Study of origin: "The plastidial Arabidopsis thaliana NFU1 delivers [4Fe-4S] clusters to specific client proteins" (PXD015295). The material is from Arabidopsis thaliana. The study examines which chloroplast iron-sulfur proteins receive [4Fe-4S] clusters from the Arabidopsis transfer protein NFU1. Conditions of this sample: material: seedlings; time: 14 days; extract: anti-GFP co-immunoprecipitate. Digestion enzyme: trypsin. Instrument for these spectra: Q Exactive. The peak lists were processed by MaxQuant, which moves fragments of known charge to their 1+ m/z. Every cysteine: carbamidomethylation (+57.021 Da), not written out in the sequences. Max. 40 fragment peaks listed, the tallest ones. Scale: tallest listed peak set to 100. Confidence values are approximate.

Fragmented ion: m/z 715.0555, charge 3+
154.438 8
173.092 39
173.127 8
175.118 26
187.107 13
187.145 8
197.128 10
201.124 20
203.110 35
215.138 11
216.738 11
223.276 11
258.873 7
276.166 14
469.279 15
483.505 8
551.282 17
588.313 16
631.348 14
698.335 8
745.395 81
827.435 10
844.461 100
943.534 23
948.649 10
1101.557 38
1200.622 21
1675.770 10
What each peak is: y1 = 175.118 | y2 = 276.166 | y6 = 631.348 | y7 = 745.395 | y8 = 844.461 | y9 = 943.534 | b2 = 173.092 | b10 = 1101.557 | b10^2 = 551.282 | b11 = 1200.622 | y8-NH3 = 827.435 | int(TI-CO) = 187.145 | int(TI-H2O) = 197.128 | int(TI) = 215.138
Shortlist:
#1 TALDKWGTIDVVVNNAGITR (prob. 90%)
Mods: none
Elemental formula: C94H155N27O30
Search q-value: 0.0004
Neutral mass: 2142.145 Da
Residues whose order the peaks leave open: T1-A2, L3-D10, N15-I18